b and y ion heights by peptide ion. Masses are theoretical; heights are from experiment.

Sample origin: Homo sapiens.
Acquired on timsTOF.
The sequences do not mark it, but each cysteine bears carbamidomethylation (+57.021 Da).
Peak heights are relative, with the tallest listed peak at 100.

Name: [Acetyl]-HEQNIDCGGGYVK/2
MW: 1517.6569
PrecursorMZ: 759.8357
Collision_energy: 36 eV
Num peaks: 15
309.119 57 b_2
466.266 70 y_4
523.287 28 y_5
580.309 25 y_6
664.305 100 b_5
740.340 43 y_7
779.332 36 b_6
855.367 49 y_8
968.451 45 y_9
1082.494 74 y_10
1110.427 57 b_10
1210.552 22 y_11
1273.490 23 b_11
1339.595 20 y_12
1372.559 41 b_12

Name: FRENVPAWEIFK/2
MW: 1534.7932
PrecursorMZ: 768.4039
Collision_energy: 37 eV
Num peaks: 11
294.181 72 y_2
407.265 68 y_3
536.308 40 y_4
547.262 86 b_4
646.331 33 b_5
722.387 26 y_5
814.421 44 b_7
890.477 38 y_7
1000.500 33 b_8
1129.542 100 b_9
1242.627 25 b_10

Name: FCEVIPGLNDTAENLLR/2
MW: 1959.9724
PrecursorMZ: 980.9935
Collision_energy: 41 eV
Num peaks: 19
288.203 14 y_2
308.106 17 b_2
401.287 9 y_3
437.149 15 b_3
536.217 67 b_4
649.301 100 b_5
715.410 7 y_6
746.354 12 b_6
803.376 12 b_7
816.457 8 y_7
916.460 7 b_8
931.484 9 y_8
1045.527 15 y_9
1145.530 9 b_10
1158.611 14 y_10
1215.633 15 y_11
1312.686 32 y_12
1425.770 8 y_13
1560.700 16 b_14

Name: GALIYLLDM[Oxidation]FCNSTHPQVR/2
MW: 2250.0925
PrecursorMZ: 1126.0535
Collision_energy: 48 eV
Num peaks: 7
499.299 100 y_4
518.297 83 b_5
631.381 33 b_6
636.358 60 y_5
744.465 31 b_7
859.492 44 b_8
1153.596 59 b_10

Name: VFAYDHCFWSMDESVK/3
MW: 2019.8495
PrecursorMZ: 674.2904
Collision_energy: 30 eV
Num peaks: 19
246.181 25 y_2
247.144 50 b_2
318.181 26 b_3
333.213 37 y_3
462.256 30 y_4
577.283 19 y_5
613.758 40 b_9++
657.274 27 b_10++
708.323 33 y_6
713.300 47 y_11++
795.355 43 y_7
852.345 59 y_13++
887.864 100 y_14++
888.345 53 b_14++
893.361 17 b_7
961.398 78 y_15++
981.435 30 y_8
1040.429 28 b_8
1128.503 46 y_9

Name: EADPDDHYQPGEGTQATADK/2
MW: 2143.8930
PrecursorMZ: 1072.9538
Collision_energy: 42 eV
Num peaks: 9
528.194 100 b_5
633.320 59 y_6
643.221 72 b_6
791.389 52 y_8
920.432 59 y_9
1071.401 27 b_9
1074.506 69 y_11
1202.565 35 y_12
1411.540 25 b_13

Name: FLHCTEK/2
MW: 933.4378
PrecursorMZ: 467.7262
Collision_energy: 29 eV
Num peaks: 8
377.203 18 y_3
398.219 24 b_3
537.234 98 y_4
558.249 30 b_4
659.297 17 b_5
674.293 100 y_5
787.377 11 y_6
788.340 12 b_6

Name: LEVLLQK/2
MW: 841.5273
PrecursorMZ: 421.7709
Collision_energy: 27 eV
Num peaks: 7
243.134 21 b_2
275.171 32 y_2
342.202 15 b_3
388.255 10 y_3
455.286 19 b_4
600.408 16 y_5
729.451 100 y_6

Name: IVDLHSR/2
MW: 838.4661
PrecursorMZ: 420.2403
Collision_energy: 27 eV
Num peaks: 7
213.160 19 b_2
262.151 21 y_2
328.187 11 b_3
399.210 23 y_3
512.294 32 y_4
627.321 100 y_5
726.389 51 y_6

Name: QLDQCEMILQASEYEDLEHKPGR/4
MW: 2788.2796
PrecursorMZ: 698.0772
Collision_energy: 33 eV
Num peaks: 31
242.150 13 b_2
329.193 26 y_3
357.177 14 b_3
457.288 12 y_4
476.254 26 y_8++
485.235 15 b_4
540.775 24 y_9++
594.347 20 y_5
622.307 22 y_10++
645.266 21 b_5
686.828 26 y_11++
723.390 40 y_6
730.344 63 y_12++
765.863 100 y_13++
774.309 35 b_6
829.892 67 y_14++
836.474 12 y_7
886.434 58 y_15++
905.349 36 b_7
942.976 19 y_16++
951.501 12 y_8
1008.496 42 y_17++
1018.433 38 b_8
1073.018 11 y_18++
1080.543 12 y_9
1131.517 10 b_9
1243.607 17 y_10
1259.576 17 b_10
1372.649 22 y_11
1459.681 9 y_12
1530.718 13 y_13

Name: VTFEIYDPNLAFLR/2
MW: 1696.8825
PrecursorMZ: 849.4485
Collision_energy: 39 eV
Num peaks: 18
288.203 21 y_2
435.271 14 y_3
477.234 54 b_4
506.309 14 y_4
590.318 56 b_5
619.393 21 y_5
733.436 21 y_6
753.382 24 b_6
830.488 100 y_7
868.409 16 b_7
945.515 27 y_8
965.461 8 b_8
1079.504 7 b_9
1108.579 28 y_9
1192.589 9 b_10
1221.663 16 y_10
1350.705 21 y_11
1497.774 7 y_12

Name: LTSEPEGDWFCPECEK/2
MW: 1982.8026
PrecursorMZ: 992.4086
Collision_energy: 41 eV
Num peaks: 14
431.214 23 b_4
436.186 66 y_3
657.309 47 b_6
662.281 83 y_5
714.330 28 b_7
822.312 34 y_6
829.357 100 b_8
969.380 35 y_7
1015.437 31 b_9
1155.460 92 y_8
1162.505 27 b_10
1270.487 51 y_9
1322.536 26 b_11
1553.604 42 y_12